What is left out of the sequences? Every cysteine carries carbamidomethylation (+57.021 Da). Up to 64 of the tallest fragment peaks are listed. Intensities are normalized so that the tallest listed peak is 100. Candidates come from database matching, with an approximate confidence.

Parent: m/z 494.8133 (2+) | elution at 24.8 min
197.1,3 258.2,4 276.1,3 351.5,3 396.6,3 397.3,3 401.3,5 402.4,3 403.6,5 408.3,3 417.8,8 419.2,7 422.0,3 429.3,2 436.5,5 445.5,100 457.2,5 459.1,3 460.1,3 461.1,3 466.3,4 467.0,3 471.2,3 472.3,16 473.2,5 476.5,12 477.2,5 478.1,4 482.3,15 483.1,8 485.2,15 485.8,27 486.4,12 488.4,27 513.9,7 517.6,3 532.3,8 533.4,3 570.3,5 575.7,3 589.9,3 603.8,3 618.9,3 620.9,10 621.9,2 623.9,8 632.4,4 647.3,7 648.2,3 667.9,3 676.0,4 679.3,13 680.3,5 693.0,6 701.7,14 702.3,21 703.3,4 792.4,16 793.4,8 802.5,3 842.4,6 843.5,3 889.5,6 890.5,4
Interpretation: VPLFIGSKK
How sure: almost certain
Calculated monoisotopic mass: 987.6117 Da
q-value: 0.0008
Source protein: fructose-bisphosphatase (CHLRE_12g510650v5, A8IKQ0)
Protein positions: 395-403
Species: Chlamydomonas reinhardtii
Precursor neutral mass: 987.612 Da
Fragment ions:
m/z 197.1: b2
m/z 258.2: y2-NH3
m/z 401.3: y4-H2O
m/z 419.2: y4
m/z 445.5: y8^2
m/z 457.2: b4
m/z 485.8: precursor-H2O^2
m/z 532.3: y5
m/z 533.4: y5 13C
m/z 570.3: b5
m/z 679.3: y6
m/z 680.3: y6 13C
m/z 792.4: y7
m/z 793.4: y7 13C
m/z 842.4: b8
m/z 843.5: b8 13C
m/z 889.5: y8
m/z 890.5: y8 13C

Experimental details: The sample comes from Chlamydomonas reinhardtii. The sample: run type: fraction series; material: whole cells; fraction: 50. Digest: trypsin. Dissociation method: CID. MS2 resolution: low (0.5 m/z tolerance).